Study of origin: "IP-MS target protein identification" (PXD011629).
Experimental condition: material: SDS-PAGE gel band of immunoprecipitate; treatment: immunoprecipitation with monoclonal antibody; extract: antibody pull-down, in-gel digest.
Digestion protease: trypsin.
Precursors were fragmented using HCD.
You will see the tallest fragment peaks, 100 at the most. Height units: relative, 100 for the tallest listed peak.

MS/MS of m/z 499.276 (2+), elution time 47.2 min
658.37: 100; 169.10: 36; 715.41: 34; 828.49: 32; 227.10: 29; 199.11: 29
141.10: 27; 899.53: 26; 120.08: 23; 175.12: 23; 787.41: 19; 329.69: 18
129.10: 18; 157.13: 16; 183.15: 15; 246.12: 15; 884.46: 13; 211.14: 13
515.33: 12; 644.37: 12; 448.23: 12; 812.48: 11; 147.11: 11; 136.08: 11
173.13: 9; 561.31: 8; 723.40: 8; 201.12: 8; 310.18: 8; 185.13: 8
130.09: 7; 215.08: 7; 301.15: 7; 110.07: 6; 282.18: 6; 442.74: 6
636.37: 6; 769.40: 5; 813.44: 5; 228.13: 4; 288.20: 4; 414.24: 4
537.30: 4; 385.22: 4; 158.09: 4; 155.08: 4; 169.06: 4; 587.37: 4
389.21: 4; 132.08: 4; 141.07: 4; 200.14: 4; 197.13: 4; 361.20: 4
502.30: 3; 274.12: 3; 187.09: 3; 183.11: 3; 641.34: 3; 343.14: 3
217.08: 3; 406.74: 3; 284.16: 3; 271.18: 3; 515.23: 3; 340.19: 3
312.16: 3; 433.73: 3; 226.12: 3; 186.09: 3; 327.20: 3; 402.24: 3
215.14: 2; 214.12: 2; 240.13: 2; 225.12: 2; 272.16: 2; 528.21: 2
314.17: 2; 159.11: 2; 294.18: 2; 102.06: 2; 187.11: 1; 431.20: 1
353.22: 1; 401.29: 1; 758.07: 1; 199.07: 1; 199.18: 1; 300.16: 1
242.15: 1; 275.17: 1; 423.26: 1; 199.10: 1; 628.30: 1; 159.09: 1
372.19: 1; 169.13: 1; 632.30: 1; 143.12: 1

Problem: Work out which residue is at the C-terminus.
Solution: It is arginine (R).

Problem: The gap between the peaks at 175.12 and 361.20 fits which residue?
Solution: Spacing 186.08 -> tryptophan (W), residue mass 186.08.

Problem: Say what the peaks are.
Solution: 175.12 -> y1, 361.20 -> y2, 448.23 -> y3, 561.31 -> y4, 658.37 -> y5, 329.69 -> y5(2+), 787.41 -> y6, 884.46 -> y7, 442.74 -> y7(2+), 211.14 -> b2, 340.19 -> b3, 158.09 -> y1-17, 431.20 -> y3-17, 641.34 -> y5-17, 769.40 -> y6-18, 433.73 -> y7-18(2+), 183.15 -> a2, 102.06 -> imm E, 159.09 -> imm W

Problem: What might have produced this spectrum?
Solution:
1. LPEPLSWR, probability 0.99

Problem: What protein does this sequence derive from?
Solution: Glycerol-3-phosphate acyltransferase 1, mitochondrial (GPAM, Q9HCL2, Homo sapiens), residues 680 to 687.

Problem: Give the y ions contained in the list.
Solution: y1, y2, y3, y4, y5, y6 and y7.

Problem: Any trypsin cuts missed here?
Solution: Count: 0.

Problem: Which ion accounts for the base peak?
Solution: m/z 658.37, ion y5, the last 5 residues (PLSWR), charge 1+.